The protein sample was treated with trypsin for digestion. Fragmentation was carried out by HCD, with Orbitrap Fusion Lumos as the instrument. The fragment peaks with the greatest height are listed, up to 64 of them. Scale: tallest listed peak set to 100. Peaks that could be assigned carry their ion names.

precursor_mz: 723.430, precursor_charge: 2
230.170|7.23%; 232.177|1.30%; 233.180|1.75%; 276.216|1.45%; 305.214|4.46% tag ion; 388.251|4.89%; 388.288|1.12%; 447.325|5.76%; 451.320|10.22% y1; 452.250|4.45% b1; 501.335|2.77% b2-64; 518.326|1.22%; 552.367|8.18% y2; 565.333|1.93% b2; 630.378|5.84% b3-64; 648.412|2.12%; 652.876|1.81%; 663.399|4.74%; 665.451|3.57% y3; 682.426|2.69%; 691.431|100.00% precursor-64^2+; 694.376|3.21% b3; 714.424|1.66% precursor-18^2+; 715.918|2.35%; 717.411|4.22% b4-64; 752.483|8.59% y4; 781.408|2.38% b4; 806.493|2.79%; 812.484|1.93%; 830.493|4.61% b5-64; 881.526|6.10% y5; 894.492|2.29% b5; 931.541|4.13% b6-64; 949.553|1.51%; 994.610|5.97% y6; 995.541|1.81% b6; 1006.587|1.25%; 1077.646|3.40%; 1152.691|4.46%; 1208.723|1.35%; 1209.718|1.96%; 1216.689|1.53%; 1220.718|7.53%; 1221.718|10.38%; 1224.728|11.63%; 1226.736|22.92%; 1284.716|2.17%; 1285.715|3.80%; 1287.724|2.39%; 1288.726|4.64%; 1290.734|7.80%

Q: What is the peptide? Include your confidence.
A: [TMTpro]-M[Oxidation]IESLTK[TMTpro]
Match probability: 99%

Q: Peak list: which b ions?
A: b1, b2, b3, b4, b5 and b6.

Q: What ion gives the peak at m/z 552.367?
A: m/z 552.367, ion y2, the last 2 residues (TK), charge 1+.

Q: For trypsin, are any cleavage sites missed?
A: No.

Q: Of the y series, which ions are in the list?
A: y1, y2, y3, y4, y5 and y6.